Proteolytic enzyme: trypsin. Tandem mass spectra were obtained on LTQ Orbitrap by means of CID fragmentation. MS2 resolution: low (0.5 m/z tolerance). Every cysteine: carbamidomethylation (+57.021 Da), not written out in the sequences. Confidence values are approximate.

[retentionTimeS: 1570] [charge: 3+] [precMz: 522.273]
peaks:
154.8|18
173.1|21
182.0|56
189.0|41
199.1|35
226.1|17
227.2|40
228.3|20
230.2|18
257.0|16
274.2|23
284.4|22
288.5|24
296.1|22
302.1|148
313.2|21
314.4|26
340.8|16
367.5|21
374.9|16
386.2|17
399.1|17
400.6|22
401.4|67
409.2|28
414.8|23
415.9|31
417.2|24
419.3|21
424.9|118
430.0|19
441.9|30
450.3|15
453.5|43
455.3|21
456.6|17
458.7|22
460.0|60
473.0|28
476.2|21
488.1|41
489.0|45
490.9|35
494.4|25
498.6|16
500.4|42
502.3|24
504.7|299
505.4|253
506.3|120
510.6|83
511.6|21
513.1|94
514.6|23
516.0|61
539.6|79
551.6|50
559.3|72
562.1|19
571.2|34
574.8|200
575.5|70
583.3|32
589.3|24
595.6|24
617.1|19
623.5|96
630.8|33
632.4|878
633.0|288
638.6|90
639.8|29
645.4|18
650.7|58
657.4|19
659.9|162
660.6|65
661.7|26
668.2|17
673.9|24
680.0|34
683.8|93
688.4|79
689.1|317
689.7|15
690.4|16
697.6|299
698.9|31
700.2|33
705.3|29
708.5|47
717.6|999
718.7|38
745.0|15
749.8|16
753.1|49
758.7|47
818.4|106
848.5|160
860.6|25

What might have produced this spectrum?
MGIDATKPLSGYSPK (prob. 99%)

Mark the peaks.
y4	494.4
y6	638.6
y8	848.5
y8²⁺	424.9
y11²⁺	574.8
y12²⁺	632.4
y13²⁺	689.1
b3	302.1
b4	417.2
y12-H2O²⁺	623.5
y14²⁺ or b7	717.6

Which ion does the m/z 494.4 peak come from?
The peak at m/z 494.4 belongs to y4, i.e. the last 4 residues (YSPK), charge 1+.

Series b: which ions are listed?
b3 and b4.

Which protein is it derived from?
Phenolic acid decarboxylase (ubiD, A0A1F2PLV7, Acetobacterium wieringae), residues 420 to 434; the same sequence is also encoded elsewhere (other genes: 2).

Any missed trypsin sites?
No missed sites.